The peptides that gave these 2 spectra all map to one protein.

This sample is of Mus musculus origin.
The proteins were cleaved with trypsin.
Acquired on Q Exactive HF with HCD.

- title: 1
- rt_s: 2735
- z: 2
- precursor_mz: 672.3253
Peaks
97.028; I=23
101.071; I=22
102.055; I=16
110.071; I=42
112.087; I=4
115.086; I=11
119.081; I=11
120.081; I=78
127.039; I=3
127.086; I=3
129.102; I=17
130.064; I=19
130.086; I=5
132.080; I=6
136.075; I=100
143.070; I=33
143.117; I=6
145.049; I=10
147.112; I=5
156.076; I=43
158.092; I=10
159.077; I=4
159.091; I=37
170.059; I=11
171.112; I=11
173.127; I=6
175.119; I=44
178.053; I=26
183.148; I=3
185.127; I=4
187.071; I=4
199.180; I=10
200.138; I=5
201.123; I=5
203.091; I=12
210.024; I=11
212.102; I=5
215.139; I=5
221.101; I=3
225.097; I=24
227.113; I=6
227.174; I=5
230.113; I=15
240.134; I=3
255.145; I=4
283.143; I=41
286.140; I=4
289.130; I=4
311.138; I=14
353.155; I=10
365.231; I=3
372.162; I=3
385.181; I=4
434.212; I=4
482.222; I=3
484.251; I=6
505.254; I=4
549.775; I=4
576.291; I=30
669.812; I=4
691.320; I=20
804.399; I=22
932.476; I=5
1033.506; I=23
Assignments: 175.119 -> y1 +R, 434.212 -> y3 +QM, 505.254 -> y4 +A, 576.291 -> y5 +A, 691.320 -> y6 +D, 804.399 -> y7 +L, 1033.506 -> y9 +TQ, 311.138 -> b2 +FY, 158.092 -> y1-NH3, 289.130 -> y2-NH3, 283.143 -> a2, 159.077 -> internal DA-CO, 187.071 -> internal DA, 212.102 -> internal TQ-H2O, 230.113 -> internal TQ, 101.071 -> immonium Q, 112.087 -> immonium R-NH3, 120.081 -> immonium F, 136.075 -> immonium Y
Match: FYTQLDAAQMR
Probability: 99%

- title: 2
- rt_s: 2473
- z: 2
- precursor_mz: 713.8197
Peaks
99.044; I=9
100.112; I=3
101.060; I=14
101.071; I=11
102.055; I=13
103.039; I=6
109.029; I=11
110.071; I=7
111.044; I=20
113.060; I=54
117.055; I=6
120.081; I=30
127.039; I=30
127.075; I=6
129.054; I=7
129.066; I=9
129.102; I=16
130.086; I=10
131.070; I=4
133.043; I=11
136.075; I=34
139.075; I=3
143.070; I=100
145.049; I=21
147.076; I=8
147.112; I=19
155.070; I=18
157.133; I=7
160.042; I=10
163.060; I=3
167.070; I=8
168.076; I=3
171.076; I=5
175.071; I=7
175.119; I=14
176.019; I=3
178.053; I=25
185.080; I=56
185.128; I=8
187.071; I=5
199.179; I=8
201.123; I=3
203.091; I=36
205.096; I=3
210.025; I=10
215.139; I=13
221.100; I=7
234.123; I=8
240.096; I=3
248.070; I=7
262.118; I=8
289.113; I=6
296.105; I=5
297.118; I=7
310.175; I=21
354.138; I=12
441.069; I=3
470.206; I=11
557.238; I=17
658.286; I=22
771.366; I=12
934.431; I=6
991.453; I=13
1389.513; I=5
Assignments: 147.112 -> y1 +K, 310.175 -> y2 +Y, 470.206 -> y3 +C(+57.02), 557.238 -> y4 +S, 658.286 -> y5 +T, 771.366 -> y6 +I, 934.431 -> y7 +Y, 991.453 -> y8 +G, 175.071 -> b2 +SS, 289.113 -> b3 +N, 129.102 -> y1-H2O, 130.086 -> y1-NH3, 147.076 -> a2, 120.081 -> immonium F, 133.043 -> immonium C(cam), 136.075 -> immonium Y
Match: SSNFGYITSC(+57.02)YK
Probability: 99%

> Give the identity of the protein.
PAN2-PAN3 deadenylation complex subunit Pan3 (Pan3, Q640Q5).

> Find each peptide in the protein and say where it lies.
SSNFGYITSCYK (497-508), FYTQLDAAQMR (753-763).

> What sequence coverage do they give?
23 of 887 residues (3%).